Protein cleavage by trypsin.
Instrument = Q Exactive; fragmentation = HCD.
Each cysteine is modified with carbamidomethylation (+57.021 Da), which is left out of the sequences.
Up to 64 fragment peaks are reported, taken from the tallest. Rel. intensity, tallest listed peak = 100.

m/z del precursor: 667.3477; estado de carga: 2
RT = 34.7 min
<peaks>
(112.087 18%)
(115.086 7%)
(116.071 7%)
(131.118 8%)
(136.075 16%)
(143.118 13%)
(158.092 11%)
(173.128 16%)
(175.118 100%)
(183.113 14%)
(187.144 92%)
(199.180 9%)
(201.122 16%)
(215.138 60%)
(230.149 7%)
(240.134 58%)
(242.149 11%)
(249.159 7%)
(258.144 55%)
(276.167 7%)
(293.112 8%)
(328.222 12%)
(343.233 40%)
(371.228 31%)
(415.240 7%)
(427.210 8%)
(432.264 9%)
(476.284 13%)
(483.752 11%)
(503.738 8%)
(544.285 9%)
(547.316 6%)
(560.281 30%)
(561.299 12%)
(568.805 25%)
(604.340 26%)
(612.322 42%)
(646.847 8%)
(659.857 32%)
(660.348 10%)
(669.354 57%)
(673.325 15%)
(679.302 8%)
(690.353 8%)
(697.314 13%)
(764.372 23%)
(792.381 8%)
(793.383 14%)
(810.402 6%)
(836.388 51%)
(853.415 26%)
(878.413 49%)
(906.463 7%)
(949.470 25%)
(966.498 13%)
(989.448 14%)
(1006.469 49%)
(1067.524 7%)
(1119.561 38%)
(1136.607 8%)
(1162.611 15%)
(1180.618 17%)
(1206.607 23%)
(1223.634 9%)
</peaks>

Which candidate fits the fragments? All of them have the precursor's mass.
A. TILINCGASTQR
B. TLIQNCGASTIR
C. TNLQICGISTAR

The peptide is TLIQNCGASTIR (B). Matching b and y ions: 7 for A, 12 for B and 4 for C.

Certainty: 0.99
Marked peaks: y(1)+ = 175.118; a(2)+ = 187.144; b(2)+ = 215.138; y(8)+ = 878.413; y(9)+ = 1006.469; y(10)+ = 1119.561; y(10)++ = 560.281; y(6)+ = 604.340; y(7)+ = 764.372; immonium R-NH3 = 112.087; y(9)-NH3+ = 989.448; y(4)+ = 476.284; b(3)+ = 328.222; y(1)-NH3+ = 158.092; y(9)++ = 503.738; y(5)+ = 547.316